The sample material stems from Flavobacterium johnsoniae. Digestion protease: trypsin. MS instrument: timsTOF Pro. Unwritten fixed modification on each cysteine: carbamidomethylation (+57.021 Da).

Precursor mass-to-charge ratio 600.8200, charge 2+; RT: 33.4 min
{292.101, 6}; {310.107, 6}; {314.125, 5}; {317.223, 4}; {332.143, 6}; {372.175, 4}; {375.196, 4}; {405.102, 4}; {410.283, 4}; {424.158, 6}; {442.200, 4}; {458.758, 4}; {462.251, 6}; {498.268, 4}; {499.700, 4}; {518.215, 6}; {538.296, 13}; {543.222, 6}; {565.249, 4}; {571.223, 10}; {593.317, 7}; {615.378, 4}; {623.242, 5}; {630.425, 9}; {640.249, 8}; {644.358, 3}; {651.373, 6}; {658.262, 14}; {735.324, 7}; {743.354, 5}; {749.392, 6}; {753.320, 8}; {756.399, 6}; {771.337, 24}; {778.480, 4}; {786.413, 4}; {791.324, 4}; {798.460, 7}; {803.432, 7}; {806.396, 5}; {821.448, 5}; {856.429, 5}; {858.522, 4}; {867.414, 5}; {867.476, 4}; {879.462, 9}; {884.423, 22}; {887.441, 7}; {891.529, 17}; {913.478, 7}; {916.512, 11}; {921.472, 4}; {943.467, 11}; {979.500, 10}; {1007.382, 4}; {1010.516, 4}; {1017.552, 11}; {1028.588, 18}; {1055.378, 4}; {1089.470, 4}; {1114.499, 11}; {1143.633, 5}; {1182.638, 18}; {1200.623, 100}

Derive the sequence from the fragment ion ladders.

The 2+ precursor at m/z 600.8200 corresponds to a neutral mass of 1199.625 Da.

y ions: C-terminus first, starting mass water plus a proton (19.018):
y(n) 317.223: +298.205 = residues left unassigned
y(n) 630.425: +313.202 = residues left unassigned
y(n) 891.529: +261.104 = possibly F + N (order not shown)
y(n) 1028.588: +137.059 = H
y(n) 1143.633: +115.045 = D
From the final y ion to the full peptide (MH+): 57.00 = G

b ladder, starting at 1.007 for a proton, read from the N-terminus:
b(n) 424.158: +423.151 = residues left unassigned
b(n) 571.223: +147.065 = F
b(n) 658.262: +87.039 = S
b(n) 771.337: +113.075 = L/I
b(n) 884.423: +113.086 = L/I
What is left from the last b ion to MH+ less water: 298.20 = residues left unassigned

From b 424.158, y 891.529 and the neutral mass: 114.05 = N

Reading, N- to C-terminus: GDHNFSLL[298.205] (unresolved stretches are given as masses). Leu and Ile weigh the same, so both are written L.

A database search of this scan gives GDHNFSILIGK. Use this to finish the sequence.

The gap of 298.205 is IGK, calculated 298.200.
Its calculated mass is 1199.630 Da, and the precursor gives 1199.625.

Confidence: confident
Matched peaks: b7 at 771.337; b8 at 884.423; y9 at 1028.588; y8 at 891.529; b6 at 658.262; b9-H2O at 979.500; b5 at 571.223; y6 at 630.425; b6-H2O at 640.249; b7-H2O at 753.320; b4 at 424.158; b3-H2O at 292.101; y10 at 1143.633; b8-NH3 at 867.414; a8 at 856.429; y3 at 317.223